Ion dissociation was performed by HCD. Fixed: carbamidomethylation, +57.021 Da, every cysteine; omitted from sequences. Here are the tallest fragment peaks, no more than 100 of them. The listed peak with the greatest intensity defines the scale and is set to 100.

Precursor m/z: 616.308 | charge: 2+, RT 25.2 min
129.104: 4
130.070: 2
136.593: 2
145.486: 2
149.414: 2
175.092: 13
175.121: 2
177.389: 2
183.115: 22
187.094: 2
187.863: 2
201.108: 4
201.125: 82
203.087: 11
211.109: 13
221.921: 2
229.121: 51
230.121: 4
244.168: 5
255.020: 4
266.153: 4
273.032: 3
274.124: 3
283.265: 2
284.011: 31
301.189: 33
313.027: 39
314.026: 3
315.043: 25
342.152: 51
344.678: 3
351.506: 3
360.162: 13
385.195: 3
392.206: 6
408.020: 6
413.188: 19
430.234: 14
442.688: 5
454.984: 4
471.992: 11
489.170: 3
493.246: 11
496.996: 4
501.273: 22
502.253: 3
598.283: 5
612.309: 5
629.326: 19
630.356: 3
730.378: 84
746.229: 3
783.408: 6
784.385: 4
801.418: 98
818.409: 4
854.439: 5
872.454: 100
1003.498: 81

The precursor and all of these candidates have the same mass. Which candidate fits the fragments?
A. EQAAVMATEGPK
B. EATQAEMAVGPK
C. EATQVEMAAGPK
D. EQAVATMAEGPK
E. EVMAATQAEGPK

Option E. Matching b and y ions: 3 for A, 2 for B, 2 for C, 4 for D and 12 for E.

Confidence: 99%
Ions assigned: y1-H2O at 129.104; int. MA-CO at 175.092; a2 at 201.125; int. MA at 203.087; b2-H2O at 211.109; b2 at 229.121; y2 at 244.168; int. MAA at 274.124; y3 at 301.189; b3-H2O at 342.152; b3 at 360.162; y8-H2O^2+ at 392.206; b4-H2O at 413.188; y4 at 430.234; y10-H2O^2+ at 493.246; y5 at 501.273; y10^2+ at 502.253; y6-NH3 at 612.309; y6 at 629.326; y7 at 730.378; y8-H2O at 783.408; y8-NH3 at 784.385; y8 at 801.418; y9-H2O at 854.439; y9 at 872.454; y10 at 1003.498